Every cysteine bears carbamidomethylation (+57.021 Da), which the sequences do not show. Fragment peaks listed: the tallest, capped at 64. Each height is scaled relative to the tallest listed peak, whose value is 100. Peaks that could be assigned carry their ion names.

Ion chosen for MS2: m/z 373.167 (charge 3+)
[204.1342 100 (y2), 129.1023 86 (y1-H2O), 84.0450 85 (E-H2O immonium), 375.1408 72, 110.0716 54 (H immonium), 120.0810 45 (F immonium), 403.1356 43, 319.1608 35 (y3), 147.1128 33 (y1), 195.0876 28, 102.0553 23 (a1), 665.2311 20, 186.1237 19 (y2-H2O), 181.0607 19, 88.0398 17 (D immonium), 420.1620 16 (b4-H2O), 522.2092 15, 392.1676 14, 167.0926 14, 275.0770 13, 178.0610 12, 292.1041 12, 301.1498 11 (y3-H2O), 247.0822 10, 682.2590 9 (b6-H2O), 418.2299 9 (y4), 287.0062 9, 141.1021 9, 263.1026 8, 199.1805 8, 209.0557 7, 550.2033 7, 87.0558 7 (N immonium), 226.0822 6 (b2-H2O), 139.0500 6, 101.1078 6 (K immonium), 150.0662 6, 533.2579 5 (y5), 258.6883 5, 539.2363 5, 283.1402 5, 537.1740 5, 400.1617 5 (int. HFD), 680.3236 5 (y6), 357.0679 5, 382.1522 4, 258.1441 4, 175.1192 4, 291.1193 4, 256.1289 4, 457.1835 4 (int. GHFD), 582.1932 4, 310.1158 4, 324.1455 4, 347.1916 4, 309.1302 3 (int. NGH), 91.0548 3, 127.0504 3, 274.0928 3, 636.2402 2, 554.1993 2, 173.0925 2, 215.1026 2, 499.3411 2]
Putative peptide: ENGHFDVDGK (near certain)
Modifications: none
Bond coverage: 6 of 9
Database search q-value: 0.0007
Species: Saccharomyces cerevisiae
Residues whose order the peaks leave open: E1-H4

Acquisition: The sample material stems from Saccharomyces cerevisiae. Sample details: medium: YPD. Protein digestion was performed with trypsin. The mass spectrometer was Q Exactive HF.